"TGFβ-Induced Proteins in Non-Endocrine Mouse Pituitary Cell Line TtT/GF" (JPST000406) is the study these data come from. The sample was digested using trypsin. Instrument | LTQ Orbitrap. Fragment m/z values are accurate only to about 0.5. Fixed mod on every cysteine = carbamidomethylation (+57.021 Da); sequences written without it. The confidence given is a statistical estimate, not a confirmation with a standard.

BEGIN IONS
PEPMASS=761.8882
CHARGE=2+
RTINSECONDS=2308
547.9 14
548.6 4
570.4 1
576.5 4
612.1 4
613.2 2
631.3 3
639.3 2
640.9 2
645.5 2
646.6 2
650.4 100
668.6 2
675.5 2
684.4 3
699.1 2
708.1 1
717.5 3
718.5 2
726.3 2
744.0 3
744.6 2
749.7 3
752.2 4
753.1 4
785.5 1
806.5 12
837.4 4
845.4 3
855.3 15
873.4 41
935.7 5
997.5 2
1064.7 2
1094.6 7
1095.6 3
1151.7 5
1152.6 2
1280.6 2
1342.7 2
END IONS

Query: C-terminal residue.
Arginine, R.

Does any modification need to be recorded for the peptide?
Yes, report a heavy SILAC label on R14.

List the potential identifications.
LESEEEGVPSTAIR(+6) (confidence 98%)

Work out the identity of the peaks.
650.4 (y(6)), 717.5 (b(6)), 749.7 (y(7)), 806.5 (y(8)), 845.4 (a(8)), 855.3 (b(8)-18), 873.4 (b(8)), 935.7 (y(9)), 1064.7 (y(10)), 1280.6 (y(12))

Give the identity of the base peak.
The signal at m/z 650.4 corresponds to y(6), namely the last 6 residues (PSTAIR), charge 1+.

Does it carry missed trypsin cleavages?
There are none.

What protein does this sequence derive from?
Cyclin-dependent kinase 1 (Cdk1, P11440), residues 37 to 50.

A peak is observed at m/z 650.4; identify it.
What appears at m/z 650.4 is y(6), namely the last 6 residues (PSTAIR), charge 1+.